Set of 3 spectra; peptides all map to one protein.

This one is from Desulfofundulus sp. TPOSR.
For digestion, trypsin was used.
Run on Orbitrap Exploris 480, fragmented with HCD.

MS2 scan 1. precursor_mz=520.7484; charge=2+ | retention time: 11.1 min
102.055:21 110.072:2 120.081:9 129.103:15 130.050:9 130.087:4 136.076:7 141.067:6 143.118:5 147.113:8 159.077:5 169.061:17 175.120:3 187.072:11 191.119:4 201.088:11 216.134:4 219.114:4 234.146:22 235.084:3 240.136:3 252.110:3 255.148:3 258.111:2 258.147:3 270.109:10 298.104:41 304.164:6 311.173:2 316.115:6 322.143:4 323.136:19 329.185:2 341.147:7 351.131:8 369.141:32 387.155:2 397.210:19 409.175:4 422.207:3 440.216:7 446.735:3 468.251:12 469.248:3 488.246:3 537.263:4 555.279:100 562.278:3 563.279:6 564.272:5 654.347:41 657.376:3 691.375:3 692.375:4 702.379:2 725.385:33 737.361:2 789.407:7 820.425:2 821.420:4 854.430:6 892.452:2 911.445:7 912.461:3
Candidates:
- EGEAVSAYSK 0.99
Peak assignments: a1 = 102.055 | y1-H2O = 129.103 | y1-NH3 = 130.087 | imm Y = 136.076 | y1 = 147.113 | a2 = 159.077 | b2-H2O = 169.061 | b2 = 187.072 | int(EA) = 201.088 | y2-H2O = 216.134 | y2 = 234.146 | int(AVS-H2O) = 240.136 | int(GEA) = 258.111 | int(AVS) = 258.147 | b3-H2O = 298.104 | b3 = 316.115 | int(SAY) = 322.143 | int(AVSA) = 329.185 | b4-H2O = 369.141 | b4 = 387.155 | y3 = 397.210 | int(SAYS) = 409.175 | y4 = 468.251 | y5 = 555.279 | y6 = 654.347 | y7 = 725.385 | y8 = 854.430 | y9 = 911.445

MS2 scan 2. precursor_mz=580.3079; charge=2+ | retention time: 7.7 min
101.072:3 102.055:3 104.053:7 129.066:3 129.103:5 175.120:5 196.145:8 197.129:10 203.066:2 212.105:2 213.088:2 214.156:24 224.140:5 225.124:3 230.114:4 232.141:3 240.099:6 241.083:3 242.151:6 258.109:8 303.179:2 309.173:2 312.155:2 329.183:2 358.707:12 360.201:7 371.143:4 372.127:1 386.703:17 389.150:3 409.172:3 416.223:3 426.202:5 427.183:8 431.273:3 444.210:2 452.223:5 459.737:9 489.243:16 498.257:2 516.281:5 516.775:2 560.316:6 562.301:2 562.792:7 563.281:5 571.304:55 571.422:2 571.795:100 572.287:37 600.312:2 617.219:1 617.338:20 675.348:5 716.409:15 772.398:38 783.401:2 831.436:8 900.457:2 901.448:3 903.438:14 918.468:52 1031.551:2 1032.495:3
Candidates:
- QISDVKEQGR 0.99
Peak assignments: a1 = 101.072 | imm E = 102.055 | y1 = 175.120 | int(SD) = 203.066 | a2 = 214.156 | b2-H2O = 224.140 | b2-NH3 = 225.124 | int(EQ-CO) = 230.114 | y2 = 232.141 | int(EQ-H2O) = 240.099 | b2 = 242.151 | int(EQ) = 258.109 | y5^2+ = 309.173 | b3-NH3 = 312.155 | b3 = 329.183 | y6^2+ = 358.707 | y3 = 360.201 | y7^2+ = 416.223 | b4-H2O = 426.202 | b4-NH3 = 427.183 | b4 = 444.210 | y8^2+ = 459.737 | y4 = 489.243 | y9^2+ = 516.281 | prec-H2O^2+ = 571.304 | prec-NH3^2+ = 571.795 | y5-NH3 = 600.312 | y5 = 617.338 | y6 = 716.409 | y7 = 831.436 | y8-H2O = 900.457 | y8-NH3 = 901.448 | y8 = 918.468 | y9 = 1031.551

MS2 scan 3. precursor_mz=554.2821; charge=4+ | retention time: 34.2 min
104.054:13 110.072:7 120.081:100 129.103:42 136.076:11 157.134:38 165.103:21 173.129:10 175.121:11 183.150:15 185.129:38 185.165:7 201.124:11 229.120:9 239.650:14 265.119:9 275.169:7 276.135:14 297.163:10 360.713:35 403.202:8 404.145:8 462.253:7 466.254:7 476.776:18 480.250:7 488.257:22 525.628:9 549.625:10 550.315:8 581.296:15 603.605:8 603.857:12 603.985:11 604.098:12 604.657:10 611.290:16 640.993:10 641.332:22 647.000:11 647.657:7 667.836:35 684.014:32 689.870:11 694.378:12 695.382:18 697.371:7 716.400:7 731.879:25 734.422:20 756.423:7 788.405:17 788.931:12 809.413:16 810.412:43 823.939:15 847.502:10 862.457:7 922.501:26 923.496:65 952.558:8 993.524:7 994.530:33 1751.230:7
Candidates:
- FQEYALKLDMGLPDDFRR 0.99
Peak assignments: imm M = 104.054 | imm F = 120.081 | imm Y = 136.076 | y1 = 175.121 | y3^2+ = 239.650 | b2 = 276.135 | y4^2+ = 297.163 | y6^2+ = 403.202 | y8^2+ = 488.257 | y14^3+ = 549.625 | y15^3+ = 603.985 | y10^2+ = 611.290 | y16^3+ = 647.000 | y11^2+ = 667.836 | y12^2+ = 731.879 | y14^2+ = 823.939 | b7-H2O = 862.457

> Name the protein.
CRISPR-associated protein TM1802 (Cas_TM1802) (SAMN02745219_03415, A0A1M6MEN3, Desulfofundulus thermosubterraneus).

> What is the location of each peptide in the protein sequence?
QISDVKEQGR (26-35), EGEAVSAYSK (252-261), FQEYALKLDMGLPDDFRR (636-653).

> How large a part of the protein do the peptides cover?
Sequence coverage is 5% (38 of 694 residues).